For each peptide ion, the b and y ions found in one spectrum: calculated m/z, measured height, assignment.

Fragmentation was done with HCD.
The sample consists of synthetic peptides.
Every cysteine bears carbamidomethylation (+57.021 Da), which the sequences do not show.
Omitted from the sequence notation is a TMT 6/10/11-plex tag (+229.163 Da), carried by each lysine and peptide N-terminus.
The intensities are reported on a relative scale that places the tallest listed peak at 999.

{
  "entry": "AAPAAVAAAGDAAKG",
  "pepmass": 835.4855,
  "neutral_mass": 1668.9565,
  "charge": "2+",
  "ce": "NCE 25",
  "msms": [[301.2073, 230, "b1+"], [372.2444, 999, "b2+"], [433.2972, 150, "y2+"], [469.2972, 40, "b3+"], [504.3343, 70, "y3+"], [540.3343, 110, "b4+"], [575.3714, 529, "y4+"], [611.3714, 220, "b5+"], [649.8669, 100, "y13++"], [685.3855, 70, "y14++"], [690.3984, 50, "y5+"], [710.4398, 260, "b6+"], [747.4199, 210, "y6+"], [781.4769, 180, "b7+"], [797.9695, 649, "b14++"], [818.4570, 230, "y7+"], [852.5141, 170, "b8+"], [889.4941, 160, "y8+"], [923.5512, 120, "b9+"], [960.5312, 290, "y9+"], [980.5726, 30, "b10+"], [1059.5996, 100, "y10+"], [1095.5996, 280, "b11+"], [1130.6367, 80, "y11+"], [1166.6367, 30, "b12+"], [1201.6738, 30, "y12+"], [1237.6738, 30, "b13+"], [1298.7266, 509, "y13+"], [1369.7637, 70, "y14+"]]
}

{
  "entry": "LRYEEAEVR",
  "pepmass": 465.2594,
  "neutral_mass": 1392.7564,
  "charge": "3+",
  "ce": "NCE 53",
  "msms": [[175.1190, 999, "y1+"], [250.1813, 170, "b2++"], [274.1874, 689, "y2+"], [331.7130, 30, "b3++"], [343.2543, 310, "b1+"], [396.2343, 190, "b4++"], [403.2299, 60, "y3+"], [460.7556, 130, "b5++"], [474.2671, 100, "y4+"], [496.2741, 10, "b6++"], [499.3554, 20, "b2+"], [603.3097, 50, "y5+"], [732.3522, 30, "y6+"], [791.4613, 20, "b4+"], [895.4156, 30, "y7+"], [920.5039, 30, "b5+"]]
}

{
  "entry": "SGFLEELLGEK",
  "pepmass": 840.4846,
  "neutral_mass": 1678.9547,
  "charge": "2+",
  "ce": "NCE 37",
  "msms": [[317.2022, 300, "b1+"], [374.2237, 280, "b2+"], [376.2757, 719, "y1+"], [505.3183, 210, "y2+"], [521.2921, 639, "b3+"], [562.3398, 999, "y3+"], [634.3762, 410, "b4+"], [675.4238, 559, "y4+"], [763.4188, 579, "b5+"], [788.5079, 390, "y5+"], [892.4614, 999, "b6+"], [917.5505, 330, "y6+"], [1005.5454, 689, "b7+"], [1046.5931, 320, "y7+"], [1118.6295, 390, "b8+"], [1159.6771, 200, "y8+"], [1175.6510, 150, "b9+"], [1304.6936, 210, "b10+"], [1306.7456, 60, "y9+"], [1363.7671, 140, "y10+"]]
}